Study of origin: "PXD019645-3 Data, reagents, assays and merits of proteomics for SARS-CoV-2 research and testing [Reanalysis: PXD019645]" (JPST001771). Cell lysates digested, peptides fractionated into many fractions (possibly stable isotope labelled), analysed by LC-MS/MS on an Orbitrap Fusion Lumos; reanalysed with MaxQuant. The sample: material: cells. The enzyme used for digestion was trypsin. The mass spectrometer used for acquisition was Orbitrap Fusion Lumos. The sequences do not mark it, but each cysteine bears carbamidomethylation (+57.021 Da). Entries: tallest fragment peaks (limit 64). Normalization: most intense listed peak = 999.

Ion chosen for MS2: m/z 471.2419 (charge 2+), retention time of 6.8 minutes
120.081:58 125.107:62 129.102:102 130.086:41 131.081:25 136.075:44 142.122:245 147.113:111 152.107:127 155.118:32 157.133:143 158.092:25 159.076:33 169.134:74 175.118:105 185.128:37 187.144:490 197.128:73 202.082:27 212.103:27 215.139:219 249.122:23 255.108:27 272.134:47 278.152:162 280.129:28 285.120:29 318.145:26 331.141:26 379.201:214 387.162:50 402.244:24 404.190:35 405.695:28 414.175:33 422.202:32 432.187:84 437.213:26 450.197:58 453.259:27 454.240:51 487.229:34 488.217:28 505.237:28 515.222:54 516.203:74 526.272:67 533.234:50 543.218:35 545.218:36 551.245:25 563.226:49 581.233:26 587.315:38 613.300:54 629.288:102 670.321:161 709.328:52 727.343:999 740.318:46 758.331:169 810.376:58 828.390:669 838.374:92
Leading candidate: LTGGSFTMK (very high, 99%)
Modified residues: none; Molecular formula: C41H68N10O13S; Explained intensity: 60%; Backbone bonds with an ion: 8 of 8; Measured neutral mass: 940.469 Da; Stretches of unproven order: none
Identified fragments: 727.34: y7, 828.39: y8, 187.14: a2, 215.14: b2, 379.20: y3, 278.15: y2, 670.32: y6, 147.11: y1, 129.10: y1-H2O, 197.13: b2-H2O, 526.27: y4, 810.38: y8-H2O, 120.08: Imm-F, 613.30: y5, 709.33: y7-H2O, 130.09: y1-NH3, 159.08: int. TG, 405.70: y8-H2O++, 202.08: int. GGS, 131.08: int. TG-CO, 249.12: int. FT